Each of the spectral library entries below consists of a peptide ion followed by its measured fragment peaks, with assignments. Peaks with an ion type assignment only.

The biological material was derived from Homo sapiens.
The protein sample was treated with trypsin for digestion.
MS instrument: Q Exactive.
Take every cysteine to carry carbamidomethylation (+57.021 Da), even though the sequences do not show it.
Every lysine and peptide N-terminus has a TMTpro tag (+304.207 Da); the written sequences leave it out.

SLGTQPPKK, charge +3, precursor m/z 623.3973
* 305.211|32 (cleaved tag)
* 392.245|32 (b(1))
* 451.322|26 (y(1))
* 505.331|18 (b(2))
* 562.351|28 (b(3))
* 791.456|75 (b(5))
* 1077.724|100 (y(4))
Assignment confidence: firm, 98%

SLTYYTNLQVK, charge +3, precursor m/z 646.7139
* 305.214|11 (cleaved tag)
* 451.318|100 (y(1))
* 550.388|39 (y(2))
* 588.366|13 (b(3)-18)
* 606.376|21 (b(3))
* 678.443|14 (y(3))
* 769.439|34 (b(4))
* 932.502|17 (b(5))
* 1147.590|26 (b(7))
Assignment confidence: firm, 99%

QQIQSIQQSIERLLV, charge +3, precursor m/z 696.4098
* 311.171|7 (int(IQS-18))
* 329.182|5 (int(IQS))
* 399.234|4 (int(IER))
* 433.273|25 (b(1))
* 486.267|8 (int(SIER))
* 500.356|7 (y(4))
* 561.331|100 (b(2))
* 629.400|7 (y(5))
* 674.415|69 (b(3))
* 802.477|17 (b(4))
* 829.515|39 (y(7))
* 871.495|45 (b(5)-18)
* 889.505|39 (b(5))
* 940.553|19 (y(8)-17)
* 957.571|43 (y(8))
* 1002.591|12 (b(6))
* 1085.630|66 (y(9))
Assignment confidence: firm, 99%